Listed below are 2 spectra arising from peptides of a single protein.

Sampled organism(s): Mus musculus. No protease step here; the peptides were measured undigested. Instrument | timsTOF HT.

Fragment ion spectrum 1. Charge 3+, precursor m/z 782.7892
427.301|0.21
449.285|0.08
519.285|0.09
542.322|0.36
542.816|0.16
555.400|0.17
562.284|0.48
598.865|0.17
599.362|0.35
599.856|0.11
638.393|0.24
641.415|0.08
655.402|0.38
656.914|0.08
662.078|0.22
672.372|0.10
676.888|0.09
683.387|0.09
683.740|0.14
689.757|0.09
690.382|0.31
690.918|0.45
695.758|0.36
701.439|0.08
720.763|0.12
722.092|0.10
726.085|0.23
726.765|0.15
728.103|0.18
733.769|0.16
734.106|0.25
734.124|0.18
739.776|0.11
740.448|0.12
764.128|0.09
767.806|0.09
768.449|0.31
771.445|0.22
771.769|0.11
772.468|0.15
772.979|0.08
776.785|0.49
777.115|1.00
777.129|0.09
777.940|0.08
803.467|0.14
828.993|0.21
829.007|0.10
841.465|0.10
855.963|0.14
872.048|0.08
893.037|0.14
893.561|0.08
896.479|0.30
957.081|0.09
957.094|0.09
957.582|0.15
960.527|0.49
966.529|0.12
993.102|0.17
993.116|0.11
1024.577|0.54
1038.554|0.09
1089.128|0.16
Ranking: {"GIKKKGERADLIAYLKKATNE": "confident"}
Peak assignments: y5 at 562.284 | y6 at 690.382 | y7 at 803.467 | y8 at 966.529 | y9^2 at 519.285 | y16^2 at 896.479 | y17^2 at 960.527 | y18^2 at 1024.577 | y18^3 at 683.387 | y19^3 at 726.085 | b4 at 427.301 | b5 at 555.400 | b8^2 at 449.285 | b10^2 at 542.322 | b11^2 at 598.865 | b12^2 at 655.402 | b13^2 at 690.918 | b15^2 at 828.993 | b16^2 at 893.037 | b17^2 at 957.094 | y6-H2O at 672.372 | precursor-H2O^3 at 776.785 | precursor-NH3^3 at 777.115

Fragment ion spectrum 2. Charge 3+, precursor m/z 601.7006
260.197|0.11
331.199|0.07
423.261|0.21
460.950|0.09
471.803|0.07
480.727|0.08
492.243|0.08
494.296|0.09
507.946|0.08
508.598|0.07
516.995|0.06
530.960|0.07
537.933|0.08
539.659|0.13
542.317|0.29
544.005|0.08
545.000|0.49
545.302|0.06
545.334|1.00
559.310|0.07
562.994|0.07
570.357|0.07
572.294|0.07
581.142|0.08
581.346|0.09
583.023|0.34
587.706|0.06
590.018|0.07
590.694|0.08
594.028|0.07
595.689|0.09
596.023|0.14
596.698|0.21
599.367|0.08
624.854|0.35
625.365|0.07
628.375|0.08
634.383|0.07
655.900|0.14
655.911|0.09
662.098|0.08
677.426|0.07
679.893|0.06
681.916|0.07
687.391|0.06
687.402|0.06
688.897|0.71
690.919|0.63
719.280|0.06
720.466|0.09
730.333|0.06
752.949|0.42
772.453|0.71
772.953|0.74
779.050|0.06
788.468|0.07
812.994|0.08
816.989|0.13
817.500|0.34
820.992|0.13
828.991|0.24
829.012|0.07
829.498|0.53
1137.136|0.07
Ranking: {"GIKKKGERADLIAYLK": "confident"}
Peak assignments: y2 at 260.197 | y3 at 423.261 | y4 at 494.296 | y6 at 720.466 | y11^2 at 624.854 | y12^2 at 688.897 | y13^2 at 752.949 | y14^2 at 816.989 | y14^3 at 545.000 | b10^2 at 542.317 | b13^2 at 690.919 | b14^2 at 772.453 | b15^2 at 828.991 | y12-H2O^2 at 679.893 | b13-H2O^2 at 681.916 | precursor-H2O^3 at 595.689 | precursor-NH3^3 at 596.023 | b14^2+i at 772.953

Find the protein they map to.
Cytochrome c, somatic (Cycs, P62897).

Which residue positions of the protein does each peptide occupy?
GIKKKGERADLIAYLK (85-100), GIKKKGERADLIAYLKKATNE (85-105).

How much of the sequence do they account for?
Residue count: 21 covered of 105 total (20%).